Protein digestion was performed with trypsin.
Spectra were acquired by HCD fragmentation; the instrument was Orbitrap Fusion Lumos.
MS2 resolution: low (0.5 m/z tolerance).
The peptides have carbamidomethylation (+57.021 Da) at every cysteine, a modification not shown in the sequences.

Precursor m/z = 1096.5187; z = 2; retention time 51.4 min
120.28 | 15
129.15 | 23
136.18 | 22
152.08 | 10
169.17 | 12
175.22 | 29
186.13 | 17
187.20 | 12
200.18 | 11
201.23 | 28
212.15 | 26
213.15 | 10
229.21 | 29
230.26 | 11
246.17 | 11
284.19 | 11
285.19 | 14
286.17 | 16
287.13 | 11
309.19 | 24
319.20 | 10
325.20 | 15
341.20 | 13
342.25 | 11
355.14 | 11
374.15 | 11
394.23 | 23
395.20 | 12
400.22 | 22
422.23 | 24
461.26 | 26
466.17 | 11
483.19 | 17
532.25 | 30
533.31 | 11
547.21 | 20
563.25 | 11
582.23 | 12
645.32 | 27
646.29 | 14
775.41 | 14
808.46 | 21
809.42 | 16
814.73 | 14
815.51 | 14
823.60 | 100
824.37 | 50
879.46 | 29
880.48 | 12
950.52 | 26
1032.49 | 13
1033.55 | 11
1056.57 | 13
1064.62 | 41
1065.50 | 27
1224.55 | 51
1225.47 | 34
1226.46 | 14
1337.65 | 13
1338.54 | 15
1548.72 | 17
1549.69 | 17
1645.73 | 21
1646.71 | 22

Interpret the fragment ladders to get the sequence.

The precursor at m/z 1096.5187, charge 2+, has a neutral mass of 2191.023 Da.

y ions: C-terminus first, starting mass water plus a proton (19.018):
y1 175.22: +156.20 = R
y2 246.17: +70.95 = A
y3 374.15: +127.98 = K/Q
y4 461.26: +87.11 = S
y5 532.25: +70.99 = A
y6 645.32: +113.07 = L/I
y7 808.46: +163.14 = Y
y8 879.46: +71.00 = A
y9 950.52: +71.06 = A
y10 1064.62: +114.10 = N
y11 1224.55: +159.93 = C(+57.02)
y12 1337.65: +113.10 = L/I
y14 1548.72: +211.07 = perhaps N + P (order unknown)
y15 1645.73: +97.01 = P
From the last y ion to the whole peptide (MH+): 546.30 = a gap, not read here

b ladder as read from the N-terminus, with a proton (1.007) as the base:
b2 229.21: +228.20 = perhaps D + L/I, or E + V, or M + P, or N + N (order unknown)
b3 286.17: +56.96 = G
b4 400.22: +114.05 = N
b5 547.21: +146.99 = a gap consistent with F, or M(+15.99)

Reading, N- to C-terminus: [gap 228.20]GN[gap 146.99]P[gap 211.07]LCNAAYLAS(K/Q)AR (unresolved stretches are given as masses). Any L could be I.

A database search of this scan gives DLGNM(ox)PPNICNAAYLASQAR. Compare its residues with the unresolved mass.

DL accounts for the 228.20 gap (calc. 228.111).
M(ox) accounts for the 146.99 gap (calc. 147.035).
PN accounts for the 211.07 gap (calc. 211.096).
Whole peptide: calculated 2191.015 Da, measured 2191.023.

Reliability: confident
Annotation:
  823.60 y15^2
  1224.55 y11
  1064.62 y10
  1225.47 y11 13C
  532.25 y5
  175.22 y1
  879.46 y8
  229.21 b2
  201.23 a2
  1065.50 y10 13C
  645.32 y6
  950.52 y9
  212.15 b2-NH3
  461.26 y4
  136.18 immonium Y
  1646.71 y15 13C
  400.22 b4
  1645.73 y15
  808.46 y7
  547.21 b5
  1549.69 y14 13C
  1548.72 y14
  286.17 b3
  646.29 y6 13C
  1337.65 y12
  880.48 y8 13C
  246.17 y2
  374.15 y3
  533.31 y5 13C